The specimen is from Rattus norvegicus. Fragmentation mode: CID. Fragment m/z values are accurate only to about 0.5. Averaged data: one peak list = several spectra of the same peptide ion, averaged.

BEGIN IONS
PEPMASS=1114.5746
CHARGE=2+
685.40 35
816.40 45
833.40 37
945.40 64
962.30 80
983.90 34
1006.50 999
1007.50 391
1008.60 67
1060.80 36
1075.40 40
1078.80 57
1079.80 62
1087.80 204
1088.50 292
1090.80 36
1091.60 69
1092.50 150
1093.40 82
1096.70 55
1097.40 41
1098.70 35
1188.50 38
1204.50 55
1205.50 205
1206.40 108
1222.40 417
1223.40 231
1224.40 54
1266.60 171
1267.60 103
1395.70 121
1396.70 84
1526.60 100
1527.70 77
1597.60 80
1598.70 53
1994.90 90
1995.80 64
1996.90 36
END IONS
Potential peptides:
1. NFQQLAMEFLPQYSALISK, 90%
Modifications: none
Formula: C103H158N24O29S
Ions assigned: 685.40 (b6-NH3+), 816.40 (b7-NH3+), 833.40 (b7+), 945.40 (b8-NH3+), 962.30 (b8+), 983.90 (y17++), 1006.50 (y9+), 1007.50 (y9+ isotope), 1092.50 (b9-NH3+), 1093.40 (b9-NH3+ isotope), 1204.50 (b10-H2O+), 1205.50 (b10-NH3+), 1206.40 (b10-NH3+ isotope), 1222.40 (b10+), 1223.40 (b10+ isotope), 1266.60 (y11+), 1267.60 (y11+ isotope), 1395.70 (y12+), 1396.70 (y12+ isotope), 1526.60 (y13+), 1527.70 (y13+ isotope), 1597.60 (y14+), 1598.70 (y14+ isotope), 1994.90 (b17+), 1995.80 (b17+ isotope)